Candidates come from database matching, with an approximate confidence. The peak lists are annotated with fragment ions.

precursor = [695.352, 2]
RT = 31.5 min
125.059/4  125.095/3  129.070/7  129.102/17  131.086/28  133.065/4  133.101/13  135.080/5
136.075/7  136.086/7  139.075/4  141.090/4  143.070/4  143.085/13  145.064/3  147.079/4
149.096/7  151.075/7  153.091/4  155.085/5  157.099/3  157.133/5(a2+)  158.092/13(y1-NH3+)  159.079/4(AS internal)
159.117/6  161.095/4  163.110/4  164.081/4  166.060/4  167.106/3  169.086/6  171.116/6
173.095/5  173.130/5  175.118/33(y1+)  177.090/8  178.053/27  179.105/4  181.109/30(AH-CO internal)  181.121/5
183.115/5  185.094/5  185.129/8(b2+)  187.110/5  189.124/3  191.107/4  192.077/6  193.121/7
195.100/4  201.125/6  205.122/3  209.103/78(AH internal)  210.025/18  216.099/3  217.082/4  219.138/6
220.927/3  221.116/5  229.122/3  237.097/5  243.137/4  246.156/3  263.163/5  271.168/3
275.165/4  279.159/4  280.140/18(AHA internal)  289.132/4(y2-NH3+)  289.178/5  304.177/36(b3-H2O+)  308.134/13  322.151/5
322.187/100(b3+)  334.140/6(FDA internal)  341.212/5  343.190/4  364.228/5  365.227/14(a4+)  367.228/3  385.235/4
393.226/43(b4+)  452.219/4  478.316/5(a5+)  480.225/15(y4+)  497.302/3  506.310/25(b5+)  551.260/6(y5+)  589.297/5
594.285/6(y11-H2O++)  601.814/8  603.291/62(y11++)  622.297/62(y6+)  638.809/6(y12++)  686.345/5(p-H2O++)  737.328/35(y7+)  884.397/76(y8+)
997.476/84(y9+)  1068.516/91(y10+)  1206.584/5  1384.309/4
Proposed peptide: IAHALFDAASSMR
Est. probability: 99%
Theoretical neutral mass: 1388.6871 Da
Explained intensity: 67%
Bonds covered: 10 of 12
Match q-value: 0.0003
Species: Dictyostelium discoideum
Observed mass: 1388.689 Da
Order not fixed by the main ion series: S10-M12

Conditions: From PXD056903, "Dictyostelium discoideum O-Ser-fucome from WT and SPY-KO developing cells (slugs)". In terms of species, the sample is from Dictyostelium discoideum. Recorded for this sample: strain: AX3; genotype: wild type; treatment: immunoprecipitation with anti-O-Ser-fucose antibody; extract: anti-FOS immunoprecipitate. The protein sample was treated with trypsin for digestion. Note that the data were acquired on Q Exactive Plus with HCD fragmentation.